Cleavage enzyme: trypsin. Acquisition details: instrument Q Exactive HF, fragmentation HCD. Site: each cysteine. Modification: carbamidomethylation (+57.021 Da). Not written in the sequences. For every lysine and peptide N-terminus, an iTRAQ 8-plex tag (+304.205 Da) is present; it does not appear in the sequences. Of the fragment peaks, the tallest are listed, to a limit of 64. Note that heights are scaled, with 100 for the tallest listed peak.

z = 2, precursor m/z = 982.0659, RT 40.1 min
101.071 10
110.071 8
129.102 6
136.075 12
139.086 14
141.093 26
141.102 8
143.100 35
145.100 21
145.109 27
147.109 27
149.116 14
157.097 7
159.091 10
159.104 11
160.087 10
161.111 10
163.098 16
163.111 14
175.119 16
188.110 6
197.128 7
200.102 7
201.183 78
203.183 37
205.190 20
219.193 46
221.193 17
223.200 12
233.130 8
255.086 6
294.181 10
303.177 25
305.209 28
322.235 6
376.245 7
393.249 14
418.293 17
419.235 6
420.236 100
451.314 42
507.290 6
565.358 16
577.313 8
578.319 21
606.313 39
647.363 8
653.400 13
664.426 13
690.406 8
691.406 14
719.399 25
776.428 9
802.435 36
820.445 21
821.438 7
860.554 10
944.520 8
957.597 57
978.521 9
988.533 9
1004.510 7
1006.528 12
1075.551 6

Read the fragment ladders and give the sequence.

The precursor ion (m/z 982.0659, charge 2+) has a neutral mass of 1962.117 Da.

y ions, from the C-terminus, starting at water plus a proton (19.018):
y1 451.314: +432.296 = K(+304.21)
y2 565.358: +114.044 = N
y3 664.426: +99.068 = V
y5 860.554: +196.128 = a gap that fits P + V (order open)
y6 957.597: +97.043 = P
Gap between the last y ion and the whole peptide (MH+): 1005.53 = a gap, left open

The b ions, taken from the N-terminus, build up from a proton (1.007):
b1 420.236: +419.229 = D with the terminal +304.21
b2 606.313: +186.077 = W
b3 719.399: +113.086 = L/I
b4 820.445: +101.046 = T
b5 1006.528: +186.083 = W

So far the sequence reads DWLTWP[196.128]VNK, with masses in place of the unread parts. I and L are not distinguished.

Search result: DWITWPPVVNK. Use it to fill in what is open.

The gap of 196.128 is PV, calculated 196.121.
Whole peptide: calculated 1962.119 Da, measured 1962.117.

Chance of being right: 99%
Labelled peaks: b1 (420.24), y6 (957.60), y1 (451.31), b2 (606.31), b4-H2O (802.44), tag ion (305.21), b3 (719.40), b4 (820.45), a2 (578.32), y2 (565.36), a3 (691.41), PPVV internal (393.25), y3 (664.43), b5 (1006.53), y5 (860.55), immonium W (159.09), PPV internal (294.18), PPVVN internal (507.29)